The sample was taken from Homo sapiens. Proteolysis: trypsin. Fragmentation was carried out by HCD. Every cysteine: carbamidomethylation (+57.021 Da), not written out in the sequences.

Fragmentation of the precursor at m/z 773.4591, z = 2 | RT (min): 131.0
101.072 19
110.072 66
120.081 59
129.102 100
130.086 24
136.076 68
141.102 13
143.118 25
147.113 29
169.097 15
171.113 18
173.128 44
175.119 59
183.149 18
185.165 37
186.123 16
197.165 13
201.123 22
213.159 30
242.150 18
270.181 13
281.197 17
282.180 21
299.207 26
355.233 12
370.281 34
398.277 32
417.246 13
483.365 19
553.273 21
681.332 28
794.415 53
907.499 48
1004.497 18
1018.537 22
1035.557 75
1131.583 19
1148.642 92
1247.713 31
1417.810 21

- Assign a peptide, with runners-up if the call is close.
    KGLVLQLIQSYQR - high

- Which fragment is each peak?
  101.072: Q immonium | 136.076: Y immonium | 143.118: GL-CO internal | 169.097: b2-NH3 | 171.113: GL internal | 175.119: y1 | 185.165: LV-CO internal | 186.123: b2 | 213.159: LV internal | 242.150: LQ internal | 270.181: GLV internal | 281.197: b3-H2O | 282.180: b3-NH3 | 299.207: b3 | 355.233: LQL internal | 370.281: a4 | 398.277: b4 | 553.273: y4 | 681.332: y5 | 794.415: y6 | 907.499: y7 | 1018.537: y8-NH3 | 1035.557: y8 | 1148.642: y9 | 1247.713: y10 | 1417.810: y12

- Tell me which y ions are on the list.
  y1, y4, y5, y6, y7, y8, y9, y10 and y12.

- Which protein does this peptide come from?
  Sentrin-specific protease 3 (SENP3, Q9H4L4), residues 357 to 369.